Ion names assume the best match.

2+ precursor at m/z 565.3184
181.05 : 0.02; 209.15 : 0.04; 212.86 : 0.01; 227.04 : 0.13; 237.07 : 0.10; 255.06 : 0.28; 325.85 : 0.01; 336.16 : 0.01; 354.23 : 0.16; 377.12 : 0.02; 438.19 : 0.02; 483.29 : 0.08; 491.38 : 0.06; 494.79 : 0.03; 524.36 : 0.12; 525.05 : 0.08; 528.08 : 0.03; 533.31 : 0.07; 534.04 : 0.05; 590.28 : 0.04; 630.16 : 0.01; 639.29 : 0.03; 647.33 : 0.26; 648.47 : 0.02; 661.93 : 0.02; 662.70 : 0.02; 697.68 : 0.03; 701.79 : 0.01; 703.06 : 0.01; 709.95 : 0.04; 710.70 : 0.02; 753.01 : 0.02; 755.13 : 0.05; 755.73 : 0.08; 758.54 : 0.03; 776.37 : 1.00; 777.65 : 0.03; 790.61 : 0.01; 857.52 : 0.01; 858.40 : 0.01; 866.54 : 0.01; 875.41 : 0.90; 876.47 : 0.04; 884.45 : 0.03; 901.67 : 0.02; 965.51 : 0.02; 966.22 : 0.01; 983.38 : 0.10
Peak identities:
227.04  a2
237.07  b2-H2O
255.06  b2
336.16  b3-H2O
354.23  b3
377.12  y3
483.29  b4
491.38  y4
494.79  y9²⁺
590.28  y5
639.29  b6
647.33  y6
648.47  y6 M+1
776.37  y7
875.41  y8
876.47  y8 M+1
884.45  b8
965.51  b9-H2O
983.38  b9
Possible identities:
1. [Acetyl]-VLVEGVNMVK (0.70)
Observed mass: 1128.622 Da

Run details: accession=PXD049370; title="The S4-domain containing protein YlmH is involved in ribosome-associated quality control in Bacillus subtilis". The sample comes from Bacillus subtilis subsp. subtilis str. 168. Proteolysis was carried out with trypsin. Acquisition instrument: Q Exactive Plus. Fragment tolerance: 0.5 m/z.